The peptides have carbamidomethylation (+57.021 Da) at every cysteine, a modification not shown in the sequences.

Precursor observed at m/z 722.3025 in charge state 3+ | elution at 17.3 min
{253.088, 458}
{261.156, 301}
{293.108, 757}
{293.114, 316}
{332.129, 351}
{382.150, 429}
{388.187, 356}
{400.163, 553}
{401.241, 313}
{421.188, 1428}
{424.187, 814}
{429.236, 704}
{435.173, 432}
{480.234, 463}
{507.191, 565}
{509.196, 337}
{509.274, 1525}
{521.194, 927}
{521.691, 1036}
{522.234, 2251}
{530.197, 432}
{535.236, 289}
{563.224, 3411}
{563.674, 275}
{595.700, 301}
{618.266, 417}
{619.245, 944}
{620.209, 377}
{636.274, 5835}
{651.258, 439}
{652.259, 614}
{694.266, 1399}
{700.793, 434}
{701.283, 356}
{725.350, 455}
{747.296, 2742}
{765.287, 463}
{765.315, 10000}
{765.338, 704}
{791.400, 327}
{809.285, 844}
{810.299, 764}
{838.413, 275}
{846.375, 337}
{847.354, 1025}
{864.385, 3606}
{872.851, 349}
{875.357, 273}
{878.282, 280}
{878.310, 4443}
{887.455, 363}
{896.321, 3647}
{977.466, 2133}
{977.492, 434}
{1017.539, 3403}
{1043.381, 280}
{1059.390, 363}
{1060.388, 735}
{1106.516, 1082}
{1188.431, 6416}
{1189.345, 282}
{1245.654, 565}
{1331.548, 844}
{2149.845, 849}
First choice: HDFYMDSYELVENTCNK (near certain)
Modifications: only the fixed ones
Molecular formula: C93H133N23O33S2
Theoretical neutral mass: 2163.8878 Da
Share of listed intensity explained: 76%
Bonds covered: 14 of 16
Protein match: Protein IVY1 (IVY1, Q04934)
Species: Saccharomyces cerevisiae
Residues whose order the peaks leave open: H1-D2, N16-K17
Fragment assignments: 261.16 y2; 421.19 y3; 522.23 y4; 636.27 y5; 765.32 y6; 864.39 y7; 977.47 y8; 1106.52 y9; 253.09 b2; 400.16 b3; 563.22 b4; 694.27 b5; 809.29 b6; 896.32 b7; 1059.39 b8; 530.20 b8++; 1188.43 b9; 651.26 b10++; 700.79 b11++; 872.85 b14++; 618.27 y5-H2O; 619.25 y5-NH3; 747.30 y6-H2O; 846.38 y7-H2O; 847.35 y7-NH3; 424.19 y7-NH3++; 480.23 y8-H2O++; 382.15 b3-H2O; 878.31 b7-H2O; 521.19 b8-H2O++; 293.11 internal YE; 521.69 b8-H2O++ isotope

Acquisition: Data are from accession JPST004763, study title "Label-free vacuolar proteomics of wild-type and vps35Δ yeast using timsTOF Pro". Species: Saccharomyces cerevisiae. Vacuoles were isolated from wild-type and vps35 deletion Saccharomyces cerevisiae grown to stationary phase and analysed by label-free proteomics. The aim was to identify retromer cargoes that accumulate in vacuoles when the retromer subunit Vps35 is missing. Enzyme used for proteolysis: trypsin. For these measurements the instrument was timsTOF Pro.